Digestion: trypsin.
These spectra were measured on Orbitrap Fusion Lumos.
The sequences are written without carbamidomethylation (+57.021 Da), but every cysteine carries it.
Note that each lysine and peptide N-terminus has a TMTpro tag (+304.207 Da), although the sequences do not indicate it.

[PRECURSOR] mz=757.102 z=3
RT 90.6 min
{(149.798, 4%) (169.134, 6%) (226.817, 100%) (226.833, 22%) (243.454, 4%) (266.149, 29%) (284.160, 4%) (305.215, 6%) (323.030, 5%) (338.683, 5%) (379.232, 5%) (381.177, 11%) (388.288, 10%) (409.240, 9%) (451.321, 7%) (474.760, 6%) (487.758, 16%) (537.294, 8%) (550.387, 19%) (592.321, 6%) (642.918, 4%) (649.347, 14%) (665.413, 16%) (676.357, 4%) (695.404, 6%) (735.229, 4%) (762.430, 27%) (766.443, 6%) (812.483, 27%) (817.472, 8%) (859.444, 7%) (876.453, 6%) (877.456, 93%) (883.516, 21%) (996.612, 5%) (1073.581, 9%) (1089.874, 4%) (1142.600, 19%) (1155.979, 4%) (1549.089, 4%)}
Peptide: DATGIDPVSLIAFDKV (confidence 0.99)
Modified residues: only the fixed ones
Formula: C91[13C]14H171N19[15N]4O31
Explained intensity: 55%
Bonds covered: 10 of 15
Peptide ends: one end was not made by the enzyme
Order taken from the database: D1-T3, P7-V8, S9-L10, K15-V16
What each peak is:
266.15,int(PVS-H2O)
284.16,int(PVS)
305.22,whole tag
550.39,y2
592.32,b3
649.35,b4
665.41,y3
695.40,int(FDK)
762.43,b5
766.44,int(AFDK)
812.48,y4
859.44,b6-H2O
877.46,b6
883.52,y5
996.61,y6
1073.58,b8
1142.60,b9-H2O